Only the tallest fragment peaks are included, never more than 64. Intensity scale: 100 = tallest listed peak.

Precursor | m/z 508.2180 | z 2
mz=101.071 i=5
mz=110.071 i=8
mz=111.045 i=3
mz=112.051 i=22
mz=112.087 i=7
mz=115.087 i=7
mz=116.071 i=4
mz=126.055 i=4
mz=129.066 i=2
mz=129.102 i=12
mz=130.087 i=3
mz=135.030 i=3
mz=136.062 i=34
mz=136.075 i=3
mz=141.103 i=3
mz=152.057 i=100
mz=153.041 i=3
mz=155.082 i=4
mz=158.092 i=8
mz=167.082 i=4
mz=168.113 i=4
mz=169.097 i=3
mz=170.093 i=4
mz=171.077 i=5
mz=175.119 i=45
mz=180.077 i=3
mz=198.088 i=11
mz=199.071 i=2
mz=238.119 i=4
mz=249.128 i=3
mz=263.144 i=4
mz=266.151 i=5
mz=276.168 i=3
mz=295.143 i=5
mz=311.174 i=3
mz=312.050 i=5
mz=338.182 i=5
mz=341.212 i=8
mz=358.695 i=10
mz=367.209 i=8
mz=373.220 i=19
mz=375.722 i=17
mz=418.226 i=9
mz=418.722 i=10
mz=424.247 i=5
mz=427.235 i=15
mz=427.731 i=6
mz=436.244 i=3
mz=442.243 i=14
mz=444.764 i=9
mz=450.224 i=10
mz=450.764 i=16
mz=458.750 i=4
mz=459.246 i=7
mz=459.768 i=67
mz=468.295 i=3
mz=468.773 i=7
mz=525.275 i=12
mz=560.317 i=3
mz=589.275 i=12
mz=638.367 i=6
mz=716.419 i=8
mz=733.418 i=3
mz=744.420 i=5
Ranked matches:
- QSIM[Oxidation]S[Phospho]PTR (99%)
PTMs: oxidation on M4 and phosphorylation on S5
Formula: C37H67N12O17PS
Theoretical neutral mass: 1014.4205 Da
Bonds covered: 3 of 7
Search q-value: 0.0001
Protein match: Erythromycin esterase (NCU00222, U9W362)
Taxon: Neurospora crassa
Observed mass: 1014.421 Da
Stretches of unproven order: Q1-S5
Explained peaks:
mz=101.071 i=5 id=a1
mz=110.071 i=8 id=?
mz=111.045 i=3 id=?
mz=112.051 i=22 id=?
mz=112.087 i=7 id=imm R-NH3
mz=115.087 i=7 id=?
mz=116.071 i=4 id=?
mz=126.055 i=4 id=?
mz=129.066 i=2 id=?
mz=129.102 i=12 id=?
mz=130.087 i=3 id=?
mz=135.030 i=3 id=?
mz=136.062 i=34 id=?
mz=136.075 i=3 id=?
mz=141.103 i=3 id=?
mz=152.057 i=100 id=?
mz=153.041 i=3 id=?
mz=155.082 i=4 id=?
mz=158.092 i=8 id=y1-NH3
mz=167.082 i=4 id=?
mz=168.113 i=4 id=?
mz=169.097 i=3 id=?
mz=170.093 i=4 id=?
mz=171.077 i=5 id=?
mz=175.119 i=45 id=y1
mz=180.077 i=3 id=?
mz=198.088 i=11 id=b2-H2O
mz=199.071 i=2 id=b2-NH3
mz=238.119 i=4 id=?
mz=249.128 i=3 id=?
mz=263.144 i=4 id=?
mz=266.151 i=5 id=?
mz=276.168 i=3 id=y2
mz=295.143 i=5 id=y5-H3PO4++
mz=311.174 i=3 id=b3-H2O
mz=312.050 i=5 id=?
mz=338.182 i=5 id=?
mz=341.212 i=8 id=?
mz=358.695 i=10 id=?
mz=367.209 i=8 id=?
mz=373.220 i=19 id=y3
mz=375.722 i=17 id=?
mz=418.226 i=9 id=?
mz=418.722 i=10 id=?
mz=424.247 i=5 id=?
mz=427.235 i=15 id=?
mz=427.731 i=6 id=?
mz=436.244 i=3 id=?
mz=442.243 i=14 id=y4-H3PO4
mz=444.764 i=9 id=?
mz=450.224 i=10 id=?
mz=450.764 i=16 id=?
mz=458.750 i=4 id=?
mz=459.246 i=7 id=?
mz=459.768 i=67 id=?
mz=468.295 i=3 id=?
mz=468.773 i=7 id=?
mz=525.275 i=12 id=?
mz=560.317 i=3 id=?
mz=589.275 i=12 id=y5-H3PO4
mz=638.367 i=6 id=?
mz=716.419 i=8 id=?
mz=733.418 i=3 id=?
mz=744.420 i=5 id=?

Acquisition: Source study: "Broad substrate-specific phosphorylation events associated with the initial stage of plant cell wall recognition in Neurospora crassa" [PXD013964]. Sampled organism(s): Neurospora crassa. Proteins were proteolysed with trypsin. The experiment used Q Exactive as its mass spectrometer.